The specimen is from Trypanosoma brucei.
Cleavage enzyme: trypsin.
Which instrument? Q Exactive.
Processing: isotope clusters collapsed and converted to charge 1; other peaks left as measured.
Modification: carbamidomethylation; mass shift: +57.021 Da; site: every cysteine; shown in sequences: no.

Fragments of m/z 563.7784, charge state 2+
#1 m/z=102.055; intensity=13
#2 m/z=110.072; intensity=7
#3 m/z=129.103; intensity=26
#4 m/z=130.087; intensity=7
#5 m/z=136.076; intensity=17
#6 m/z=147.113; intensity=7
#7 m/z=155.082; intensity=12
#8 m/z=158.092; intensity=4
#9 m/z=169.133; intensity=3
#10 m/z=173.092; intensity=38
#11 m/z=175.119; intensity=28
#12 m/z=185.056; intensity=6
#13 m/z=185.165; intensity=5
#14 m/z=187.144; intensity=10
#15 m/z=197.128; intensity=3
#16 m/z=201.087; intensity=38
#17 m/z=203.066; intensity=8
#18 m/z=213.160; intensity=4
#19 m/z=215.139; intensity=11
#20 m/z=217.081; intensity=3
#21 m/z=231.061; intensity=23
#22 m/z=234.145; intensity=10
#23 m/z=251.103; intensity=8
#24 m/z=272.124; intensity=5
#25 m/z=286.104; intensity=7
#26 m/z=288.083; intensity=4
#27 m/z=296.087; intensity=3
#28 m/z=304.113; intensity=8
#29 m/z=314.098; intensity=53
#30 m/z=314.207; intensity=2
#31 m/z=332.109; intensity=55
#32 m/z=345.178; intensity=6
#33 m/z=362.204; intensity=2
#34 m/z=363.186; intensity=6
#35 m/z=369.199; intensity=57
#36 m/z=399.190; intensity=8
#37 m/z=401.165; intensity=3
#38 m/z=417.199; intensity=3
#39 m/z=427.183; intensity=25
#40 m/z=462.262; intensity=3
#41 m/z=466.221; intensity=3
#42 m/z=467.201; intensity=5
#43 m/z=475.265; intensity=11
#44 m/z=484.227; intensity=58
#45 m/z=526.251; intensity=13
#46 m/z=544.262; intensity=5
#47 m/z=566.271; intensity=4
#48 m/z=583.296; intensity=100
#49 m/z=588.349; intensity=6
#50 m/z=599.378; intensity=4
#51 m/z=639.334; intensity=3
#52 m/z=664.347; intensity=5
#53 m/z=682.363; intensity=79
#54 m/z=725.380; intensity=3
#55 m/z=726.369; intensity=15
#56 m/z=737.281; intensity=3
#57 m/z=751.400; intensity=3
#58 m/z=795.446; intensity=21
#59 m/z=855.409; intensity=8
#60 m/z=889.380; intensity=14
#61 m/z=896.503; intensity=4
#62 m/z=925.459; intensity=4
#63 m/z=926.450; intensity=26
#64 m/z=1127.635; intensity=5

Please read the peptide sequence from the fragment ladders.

A precursor at m/z 563.7784 with charge 2+ means a neutral mass of 1125.542 Da.

Reading from the C-terminal end, the y series starts at water plus a proton (19.018):
y1 175.119: +156.101 = R
y3 369.199: +194.080 = possibly G + H (order not shown)
y4 484.227: +115.028 = a gap consistent with D
y5 583.296: +99.069 = V
y6 682.363: +99.067 = V
y7 795.446: +113.083 = L/I
y8 896.503: +101.057 = T
MH+ - last y ion: 230.05 = a gap consistent with D + D

b ladder, read from the N-terminal end, beginning with a proton (1.007):
b2 231.061: +230.054 = a gap consistent with D + D
b3 332.109: +101.048 = T
b5 544.262: +212.153 = possibly L/I + V (order not shown)

Partial sequence: {230.054}TLVV{115.028}{194.080}R. Any L could be I.

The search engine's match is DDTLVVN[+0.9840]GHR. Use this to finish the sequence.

Gap 230.054 -> DD (230.054)
Gap 115.028 -> N[+0.9840] (115.027)
Gap 194.080 -> GH (194.080)
Its calculated mass is 1125.541 Da, and the precursor gives 1125.542.

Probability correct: 99%
Peaks accounted for: 110.072 imm(H); 158.092 y1-NH3; 175.119 y1; 185.165 int. LV-CO; 187.144 int. TL-CO; 197.128 int. TL-H2O; 203.066 a2; 213.160 int. LV; 215.139 int. TL; 217.081 int. DT; 231.061 b2; 272.124 int. VN[+0.9840]G; 304.113 a3; 314.098 b3-H2O; 314.207 int. TLV; 332.109 b3; 369.199 y3; 427.183 b4-H2O; 467.201 y4-NH3; 484.227 y4; 526.251 b5-H2O; 544.262 b5; 566.271 y5-NH3; 583.296 y5; 682.363 y6; 795.446 y7; 896.503 y8